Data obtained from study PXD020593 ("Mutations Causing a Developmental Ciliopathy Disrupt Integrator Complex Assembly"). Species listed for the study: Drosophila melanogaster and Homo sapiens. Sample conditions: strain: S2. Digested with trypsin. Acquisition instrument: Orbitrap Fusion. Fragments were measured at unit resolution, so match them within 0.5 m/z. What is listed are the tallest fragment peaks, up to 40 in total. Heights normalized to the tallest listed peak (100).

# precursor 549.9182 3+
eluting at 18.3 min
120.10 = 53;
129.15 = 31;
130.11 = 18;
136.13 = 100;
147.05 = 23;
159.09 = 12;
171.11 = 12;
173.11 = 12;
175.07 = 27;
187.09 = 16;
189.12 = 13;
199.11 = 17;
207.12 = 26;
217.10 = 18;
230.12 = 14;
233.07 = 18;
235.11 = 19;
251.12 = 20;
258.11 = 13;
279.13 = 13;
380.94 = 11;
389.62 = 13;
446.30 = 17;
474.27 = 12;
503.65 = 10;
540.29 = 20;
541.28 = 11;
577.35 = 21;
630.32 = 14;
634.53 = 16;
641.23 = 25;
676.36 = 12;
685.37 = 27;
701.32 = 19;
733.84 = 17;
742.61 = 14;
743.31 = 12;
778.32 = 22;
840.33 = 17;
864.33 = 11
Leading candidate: YDTDFDIHTHLDR, 0.99
Mods: none | Precursor error: +0.2 ppm | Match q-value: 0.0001
Annotated peaks: 175.07 y1; 540.29 y4; 641.23 y5; 778.32 y6; 389.62 y6++; 446.30 y7++; 503.65 y8++; 577.35 y9++; 685.37 y11++; 743.31 y12++; 279.13 b2; 251.12 a2; 120.10 F immonium; 136.13 Y immonium